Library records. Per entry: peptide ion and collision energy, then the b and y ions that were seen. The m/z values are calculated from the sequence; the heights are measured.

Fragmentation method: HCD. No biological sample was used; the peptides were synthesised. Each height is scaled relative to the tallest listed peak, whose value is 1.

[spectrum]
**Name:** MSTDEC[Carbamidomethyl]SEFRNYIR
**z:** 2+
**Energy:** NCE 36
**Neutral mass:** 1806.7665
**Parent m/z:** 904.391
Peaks
175.119	0.865 "y1"
219.080	0.178 "b2"
288.203	0.104 "y2"
320.127	0.021 "b3"
435.154	0.111 "b4"
451.266	0.144 "y3"
499.264	0.041 "y7^2+"
542.780	0.067 "y8^2+"
564.197	0.049 "b5"
565.309	0.265 "y4"
622.240	0.017 "b10^2+"
622.796	0.381 "y9^2+"
687.317	1.000 "y10^2+"
721.410	0.014 "y5"
744.830	0.054 "y11^2+"
795.354	0.052 "y12^2+"
838.870	0.080 "y13^2+"
868.479	0.082 "y6"
1084.553	0.019 "y8"
1243.472	0.036 "b10"
1520.578	0.041 "b12"
1633.662	0.021 "b13"

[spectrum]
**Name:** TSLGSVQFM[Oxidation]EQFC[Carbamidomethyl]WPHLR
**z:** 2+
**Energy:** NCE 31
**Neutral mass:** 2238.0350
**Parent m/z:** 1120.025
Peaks
175.119	0.273 "y1"
288.203	0.083 "y2"
425.262	0.115 "y3"
522.315	1.000 "y4"
708.394	0.272 "y5"
868.425	0.259 "y6"
897.416	0.081 "y13^2+"
969.443	0.095 "y15^2+"
1015.493	0.283 "y7"
1143.552	0.165 "y8"
1272.594	0.217 "y9"
1419.630	0.082 "y10"
1566.698	0.175 "y11"
1694.757	0.169 "y12"

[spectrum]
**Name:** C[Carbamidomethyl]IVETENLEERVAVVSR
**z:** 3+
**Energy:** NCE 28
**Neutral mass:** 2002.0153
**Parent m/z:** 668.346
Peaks
175.119	0.011 "y1"
262.151	0.004 "y2"
274.122	0.230 "b2"
361.219	0.003 "y3"
373.190	0.052 "b3"
393.751	0.011 "y7^2+"
458.272	0.021 "y8^2+"
460.288	0.007 "y4"
502.233	0.013 "b4"
522.793	0.012 "y9^2+"
531.325	0.008 "y5"
579.336	0.012 "y10^2+"
636.357	0.054 "y11^2+"
700.878	0.069 "y12^2+"
751.402	0.230 "y13^2+"
815.923	0.425 "y14^2+"
865.458	1.000 "y15^2+"
922.000	0.028 "y16^2+"

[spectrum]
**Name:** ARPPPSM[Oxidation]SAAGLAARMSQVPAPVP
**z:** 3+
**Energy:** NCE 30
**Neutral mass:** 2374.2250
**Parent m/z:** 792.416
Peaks
116.071	0.366 "y1"
215.139	0.016 "y2"
228.146	0.034 "b2"
312.192	0.217 "y3"
480.282	0.199 "y5"
491.742	0.042 "b10^2+"
520.253	0.031 "b11^2+"
576.795	0.044 "b12^2+"
579.350	0.035 "y6"
612.314	0.042 "b13^2+"
725.883	0.038 "b15^2+"
791.403	0.033 "b16^2+"
834.919	0.062 "b17^2+"
885.456	0.031 "y18^2+"
898.948	0.372 "b18^2+"
948.483	1.000 "b19^2+"
1032.527	0.801 "b21^2+"
1039.499	0.034 "b11"
1130.588	0.331 "b23^2+"

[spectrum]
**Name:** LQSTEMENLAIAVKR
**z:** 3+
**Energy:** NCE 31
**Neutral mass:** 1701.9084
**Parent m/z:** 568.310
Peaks
175.119	0.162 "y1"
237.163	0.021 "y4^2+"
242.150	0.397 "b2"
293.705	0.028 "y5^2+"
303.214	0.173 "y2"
329.182	0.063 "b3"
329.224	0.058 "y6^2+"
385.766	0.025 "y7^2+"
402.282	0.115 "y3"
442.787	0.021 "y8^2+"
473.319	0.384 "y4"
507.309	0.033 "y9^2+"
559.272	0.078 "b5"
572.829	0.185 "y10^2+"
586.404	0.393 "y5"
637.350	0.167 "y11^2+"
657.441	0.567 "y6"
687.874	0.161 "y12^2+"
731.390	1.000 "y13^2+"
770.525	0.153 "y7"
795.419	0.107 "y14^2+"
819.355	0.022 "b7"
884.568	0.270 "y8"
933.398	0.066 "b8"
1013.610	0.190 "y9"
1144.651	0.136 "y10"
1273.693	0.028 "y11"

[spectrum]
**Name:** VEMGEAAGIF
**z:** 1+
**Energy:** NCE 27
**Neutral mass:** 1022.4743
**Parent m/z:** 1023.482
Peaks
166.086	0.059 "y1"
229.118	0.283 "b2"
360.159	0.118 "b3"
417.180	0.135 "b4"
478.266	0.118 "y5"
546.223	0.242 "b5"
617.260	0.417 "b6"
688.297	0.460 "b7"
745.319	1.000 "b8"
795.371	0.079 "y8"
858.403	0.433 "b9"